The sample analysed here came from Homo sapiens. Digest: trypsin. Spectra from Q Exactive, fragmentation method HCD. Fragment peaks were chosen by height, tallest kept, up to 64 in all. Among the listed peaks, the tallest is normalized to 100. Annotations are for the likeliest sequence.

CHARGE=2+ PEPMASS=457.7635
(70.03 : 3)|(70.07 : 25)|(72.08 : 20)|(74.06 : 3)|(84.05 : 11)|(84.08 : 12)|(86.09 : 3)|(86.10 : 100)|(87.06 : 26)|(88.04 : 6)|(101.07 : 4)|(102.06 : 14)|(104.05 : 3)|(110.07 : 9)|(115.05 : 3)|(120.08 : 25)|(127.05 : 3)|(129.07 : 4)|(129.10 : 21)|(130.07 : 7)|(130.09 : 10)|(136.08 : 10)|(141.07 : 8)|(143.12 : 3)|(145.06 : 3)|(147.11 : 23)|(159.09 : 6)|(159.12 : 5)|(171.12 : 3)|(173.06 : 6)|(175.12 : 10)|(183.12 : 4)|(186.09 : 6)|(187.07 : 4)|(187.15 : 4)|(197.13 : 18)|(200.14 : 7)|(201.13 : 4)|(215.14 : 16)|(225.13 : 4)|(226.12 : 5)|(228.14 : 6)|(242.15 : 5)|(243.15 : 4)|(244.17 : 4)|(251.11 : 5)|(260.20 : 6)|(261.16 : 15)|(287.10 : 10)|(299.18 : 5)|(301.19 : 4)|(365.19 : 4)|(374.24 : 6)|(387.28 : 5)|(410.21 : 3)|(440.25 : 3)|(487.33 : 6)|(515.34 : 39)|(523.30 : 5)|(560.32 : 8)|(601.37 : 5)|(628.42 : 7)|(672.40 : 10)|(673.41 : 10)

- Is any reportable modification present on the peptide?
  No, nothing to report.

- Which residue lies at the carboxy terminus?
  That is arginine (R).

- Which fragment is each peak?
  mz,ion
72.08,imm V
86.10,imm L/I
87.06,imm N
88.04,imm D
145.06,a2
173.06,b2
175.12,y1
242.15,internal LGA
287.10,b3
387.28,y3
515.34,y5
628.42,y6

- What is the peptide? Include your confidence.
  GDNLGALVR
Match probability: 0.95
Also possible: none found

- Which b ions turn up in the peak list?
  b2 and b3.

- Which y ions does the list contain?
  y1, y3, y5 and y6.

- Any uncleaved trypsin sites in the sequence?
  None.